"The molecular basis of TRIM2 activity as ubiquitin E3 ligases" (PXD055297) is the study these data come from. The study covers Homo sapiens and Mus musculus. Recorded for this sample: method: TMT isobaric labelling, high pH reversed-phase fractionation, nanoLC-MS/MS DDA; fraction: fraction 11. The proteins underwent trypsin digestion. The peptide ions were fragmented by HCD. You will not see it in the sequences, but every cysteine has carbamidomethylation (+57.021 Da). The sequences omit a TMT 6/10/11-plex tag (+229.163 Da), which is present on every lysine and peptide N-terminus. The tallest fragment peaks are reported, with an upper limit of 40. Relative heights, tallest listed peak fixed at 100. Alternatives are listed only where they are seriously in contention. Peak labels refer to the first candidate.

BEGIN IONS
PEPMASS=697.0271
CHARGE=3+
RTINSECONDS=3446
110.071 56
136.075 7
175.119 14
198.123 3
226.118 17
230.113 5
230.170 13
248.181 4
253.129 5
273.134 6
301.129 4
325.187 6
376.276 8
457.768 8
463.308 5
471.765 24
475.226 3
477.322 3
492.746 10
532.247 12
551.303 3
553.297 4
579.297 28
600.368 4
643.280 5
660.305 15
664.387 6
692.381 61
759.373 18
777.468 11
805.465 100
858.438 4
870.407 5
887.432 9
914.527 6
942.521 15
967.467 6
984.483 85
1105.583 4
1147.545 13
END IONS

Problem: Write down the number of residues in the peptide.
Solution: It has 17 residues.

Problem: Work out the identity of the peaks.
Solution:
  110.071 imm H
  136.075 imm Y
  175.119 y1+
  198.123 internal PQ-CO
  226.118 internal PQ
  230.170 tag ion
  273.134 internal HY-CO
  301.129 internal HY
  325.187 internal PQV
  471.765 b6++
  475.226 y5+
  492.746 y10++
  532.247 y6+
  551.303 a3+
  553.297 b7++
  579.297 b3+
  643.280 y7-NH3+
  660.305 y7+
  664.387 a4+
  692.381 b4+
  759.373 y8+
  777.468 a5+
  805.465 b5+
  870.407 y9-NH3+
  887.432 y9+
  914.527 a6+
  942.521 b6+
  967.467 y10-NH3+
  984.483 y10+
  1105.583 b7+
  1147.545 y11+

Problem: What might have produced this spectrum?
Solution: YGELLHYPQVQGGAGDR (0.99)

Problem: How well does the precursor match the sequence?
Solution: Computed m/z 697.0270, giving +0.2 ppm error.

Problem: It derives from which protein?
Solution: FRAS1-related extracellular matrix protein 2 (Frem2, Q6NVD0, Mus musculus), residues 223 to 239.

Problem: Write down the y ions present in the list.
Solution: y1, y5, y6, y7, y8, y9, y10 and y11.